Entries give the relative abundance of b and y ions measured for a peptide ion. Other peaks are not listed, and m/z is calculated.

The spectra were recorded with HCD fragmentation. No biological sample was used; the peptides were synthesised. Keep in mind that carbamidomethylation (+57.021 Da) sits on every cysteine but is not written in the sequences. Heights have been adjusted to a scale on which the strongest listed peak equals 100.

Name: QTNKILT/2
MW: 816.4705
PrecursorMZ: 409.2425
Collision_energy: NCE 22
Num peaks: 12
120.066 100 y1
230.114 10 b2
233.150 69 y2
293.171 5 b5²⁺
346.234 1 y3
349.713 18 b6²⁺
472.251 12 b4
474.329 6 y4
585.336 48 b5
588.372 27 y5
689.419 16 y6
698.420 30 b6

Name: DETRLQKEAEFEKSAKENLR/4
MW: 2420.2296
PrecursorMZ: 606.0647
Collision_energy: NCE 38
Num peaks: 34
175.119 36 y1
245.077 27 b2
251.616 3 b4²⁺
288.203 8 y2
330.195 13 y5²⁺
346.124 2 b3
365.714 6 y6²⁺
402.246 29 y3
409.230 14 y7²⁺
473.277 27 y8²⁺
500.757 24 b8²⁺
502.226 31 b4
531.289 66 y4
536.275 7 b9²⁺
537.799 14 y9²⁺
611.333 33 y10²⁺
615.310 18 b5
659.383 44 y5
674.331 7 b11²⁺
675.854 14 y11²⁺
711.373 32 y12²⁺
726.394 10 y18³⁺
730.421 46 y6
738.852 3 b12²⁺
743.368 52 b6
775.894 17 y13²⁺
802.899 3 b13²⁺
817.453 100 y7
839.942 7 y14²⁺
871.463 16 b7
945.548 35 y8
1074.590 14 y9
1200.585 3 b10
1221.659 7 y10

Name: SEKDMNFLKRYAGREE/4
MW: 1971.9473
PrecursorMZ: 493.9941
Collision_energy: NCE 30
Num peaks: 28
148.060 4 y1
217.082 16 b2
230.606 1 b4²⁺
336.846 1 y8³⁺
345.177 1 b3
353.147 3 b6²⁺
374.540 4 y9³⁺
417.217 1 b10³⁺
423.563 13 y10³⁺
426.681 1 b7²⁺
440.717 9 y7²⁺
460.204 12 b4
461.577 5 y11³⁺
495.250 1 b12³⁺
504.765 63 y8²⁺
505.258 43 y12³⁺
543.600 26 y13³⁺
561.307 68 y9²⁺
586.298 100 y14³⁺
591.244 7 b5
629.312 8 y15³⁺
634.841 38 y10²⁺
691.862 21 y11²⁺
705.287 10 b6
724.326 4 y6
757.383 9 y12²⁺
814.896 23 y13²⁺
852.356 3 b7